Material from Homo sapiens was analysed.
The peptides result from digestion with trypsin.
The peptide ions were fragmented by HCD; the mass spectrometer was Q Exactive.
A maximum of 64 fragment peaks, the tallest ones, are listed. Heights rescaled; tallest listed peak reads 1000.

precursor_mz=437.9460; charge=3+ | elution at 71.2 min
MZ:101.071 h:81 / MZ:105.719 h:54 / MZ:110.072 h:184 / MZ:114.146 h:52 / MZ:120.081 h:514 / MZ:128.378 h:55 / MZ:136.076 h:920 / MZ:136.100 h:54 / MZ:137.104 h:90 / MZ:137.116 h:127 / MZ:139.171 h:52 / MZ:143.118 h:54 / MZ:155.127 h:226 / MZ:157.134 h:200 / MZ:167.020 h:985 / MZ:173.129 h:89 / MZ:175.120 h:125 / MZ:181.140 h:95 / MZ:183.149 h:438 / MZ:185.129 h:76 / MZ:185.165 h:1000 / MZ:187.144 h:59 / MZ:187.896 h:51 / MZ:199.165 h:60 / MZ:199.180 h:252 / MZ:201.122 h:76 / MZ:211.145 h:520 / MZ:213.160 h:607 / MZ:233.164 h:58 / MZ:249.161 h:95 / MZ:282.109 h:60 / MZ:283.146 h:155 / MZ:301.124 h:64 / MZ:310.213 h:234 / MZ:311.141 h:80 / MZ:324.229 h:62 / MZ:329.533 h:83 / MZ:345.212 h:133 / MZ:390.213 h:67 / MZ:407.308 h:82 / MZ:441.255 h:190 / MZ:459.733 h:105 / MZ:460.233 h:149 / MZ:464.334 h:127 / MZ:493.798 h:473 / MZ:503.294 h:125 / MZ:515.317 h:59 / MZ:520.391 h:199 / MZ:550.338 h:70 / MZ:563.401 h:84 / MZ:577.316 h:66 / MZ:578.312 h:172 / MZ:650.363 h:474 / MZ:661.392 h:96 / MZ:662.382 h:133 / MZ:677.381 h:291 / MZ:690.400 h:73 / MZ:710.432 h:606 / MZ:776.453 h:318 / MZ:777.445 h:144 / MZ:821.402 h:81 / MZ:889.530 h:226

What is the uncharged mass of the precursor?
(m/z − 1.00728) × 3 = 1310.816 Da.

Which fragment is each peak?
{"y1": 155.127, "y4": 441.255, "y5": 578.312, "y6": 677.381, "y7": 776.453, "y8": 889.530, "y9++": 493.798, "y9+++": 329.533, "y10++": 550.338, "b2": 213.160, "y1-H2O": 137.116, "a2": 185.165, "internal VIP": 310.213, "internal IPL": 324.229, "immonium Q": 101.071, "immonium H": 110.072}

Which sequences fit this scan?
1) LVIPLVVHSAQK[Label:13C(6)15N(2)] | 99%